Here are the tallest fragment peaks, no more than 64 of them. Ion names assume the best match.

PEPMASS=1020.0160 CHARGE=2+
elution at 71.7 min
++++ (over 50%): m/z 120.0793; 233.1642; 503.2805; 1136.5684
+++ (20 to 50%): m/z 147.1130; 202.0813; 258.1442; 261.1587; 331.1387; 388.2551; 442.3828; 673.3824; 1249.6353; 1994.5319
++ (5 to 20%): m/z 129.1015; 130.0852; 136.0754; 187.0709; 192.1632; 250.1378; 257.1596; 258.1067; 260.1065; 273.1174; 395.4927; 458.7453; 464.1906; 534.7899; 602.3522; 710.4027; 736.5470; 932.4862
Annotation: immonium F at 120.08, y4 at 503.28, y11 at 1136.57, a2 at 233.16, y2-NH3 at 258.14, b2 at 261.16, y6 at 673.38, y1 at 147.11, internal NS at 202.08, y3 at 388.26, y1-H2O at 129.10, y1-NH3 at 130.09, internal NSA at 273.12, internal GE at 187.07, internal AGM at 260.11, y9 at 932.49, internal AGE at 258.11, y5 at 602.35, y2-H2O at 257.16
Top hit: IFNSAGEAIGFAGMAVDLQK, probability 90%
Modified residues: none | Chemical formula: C91H143N23O28S | Theoretical neutral mass: 2038.0194 Da | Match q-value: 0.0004 | Source protein: Methyl-accepting transducer domain-containing protein (HMPREF9195_01972, A0AA87NPC6) | Neutral mass: 2038.017 Da | Residues whose order the peaks leave open: I1-F2, N3-I9, G10-F11, A12-M14, L18-Q19

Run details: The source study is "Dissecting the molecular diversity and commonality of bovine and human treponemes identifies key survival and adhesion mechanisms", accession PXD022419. The sample: material: cell pellet. Peptides were produced with trypsin as the protease. Instrument: Q Exactive.